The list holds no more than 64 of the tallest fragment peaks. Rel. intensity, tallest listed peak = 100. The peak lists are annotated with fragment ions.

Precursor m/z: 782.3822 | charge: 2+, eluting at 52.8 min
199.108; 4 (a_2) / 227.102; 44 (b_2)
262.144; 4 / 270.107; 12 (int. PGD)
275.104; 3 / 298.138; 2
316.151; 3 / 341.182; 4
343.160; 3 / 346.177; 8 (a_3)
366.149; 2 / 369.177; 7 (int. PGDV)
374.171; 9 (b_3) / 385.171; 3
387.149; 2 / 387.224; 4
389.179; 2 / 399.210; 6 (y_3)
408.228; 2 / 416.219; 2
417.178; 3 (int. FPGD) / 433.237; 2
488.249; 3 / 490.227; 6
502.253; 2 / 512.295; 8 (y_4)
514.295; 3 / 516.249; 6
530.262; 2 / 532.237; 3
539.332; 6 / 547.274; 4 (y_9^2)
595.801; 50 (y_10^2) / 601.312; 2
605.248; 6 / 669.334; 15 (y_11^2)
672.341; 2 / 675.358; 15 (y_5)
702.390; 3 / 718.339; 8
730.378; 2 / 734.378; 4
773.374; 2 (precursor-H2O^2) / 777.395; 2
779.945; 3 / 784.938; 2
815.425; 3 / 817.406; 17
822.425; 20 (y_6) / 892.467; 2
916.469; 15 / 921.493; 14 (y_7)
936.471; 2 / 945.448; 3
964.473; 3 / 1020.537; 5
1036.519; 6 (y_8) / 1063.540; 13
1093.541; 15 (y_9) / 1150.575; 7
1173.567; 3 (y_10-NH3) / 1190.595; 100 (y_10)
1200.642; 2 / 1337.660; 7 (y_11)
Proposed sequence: [Delta:H(2)C(2)]-EAFPGDVFYLHSR 0.85
Monoisotopic mass: 1562.7518 Da
Mass error: -1.2 ppm
Matched intensity: 66%
Backbone bonds with an ion: 9 of 12
Residues the ladder does not order: E1-A2, H11-R13

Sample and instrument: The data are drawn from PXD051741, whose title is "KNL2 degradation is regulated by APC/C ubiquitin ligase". The sample derives from Arabidopsis thaliana. The sample: extract: IgG bead affinity purification, in-gel tryptic digest. The digestion used trypsin. Instrument used: maXis.